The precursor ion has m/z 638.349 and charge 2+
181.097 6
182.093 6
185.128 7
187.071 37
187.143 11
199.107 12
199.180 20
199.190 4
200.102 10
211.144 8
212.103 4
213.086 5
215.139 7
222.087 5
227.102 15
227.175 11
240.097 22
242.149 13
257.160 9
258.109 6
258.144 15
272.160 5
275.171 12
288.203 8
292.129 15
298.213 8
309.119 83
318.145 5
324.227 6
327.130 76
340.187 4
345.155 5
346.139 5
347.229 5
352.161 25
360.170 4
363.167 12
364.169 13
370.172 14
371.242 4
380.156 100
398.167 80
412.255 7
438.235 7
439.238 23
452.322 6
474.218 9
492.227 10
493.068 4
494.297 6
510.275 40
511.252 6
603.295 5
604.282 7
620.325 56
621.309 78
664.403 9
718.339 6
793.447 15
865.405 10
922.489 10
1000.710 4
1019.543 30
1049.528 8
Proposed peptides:
  LIALFEADQQK (90%)
PTMs: none; Formula: C58H94N14O18; Monoisotopic mass: 1274.6871 Da; Cleavages seen: 5 of 10; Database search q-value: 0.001; Precursor neutral mass: 1274.683 Da; Order taken from the database: E6-Q9, Q10-K11
Fragment assignments: 199.180 (a2), 227.175 (b2), 257.160 (y2-H2O), 258.144 (y2-NH3), 275.171 (y2), 298.213 (b3), 718.339 (y6), 865.405 (y7), 1049.528 (y9)

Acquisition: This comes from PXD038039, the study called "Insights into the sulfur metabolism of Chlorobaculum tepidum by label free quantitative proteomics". The biological material was derived from Chlorobaculum tepidum TLS. Experimental condition: material: whole cell lysate; time: 40 hours post incubation. The protease used was trypsin. Frag. method: HCD.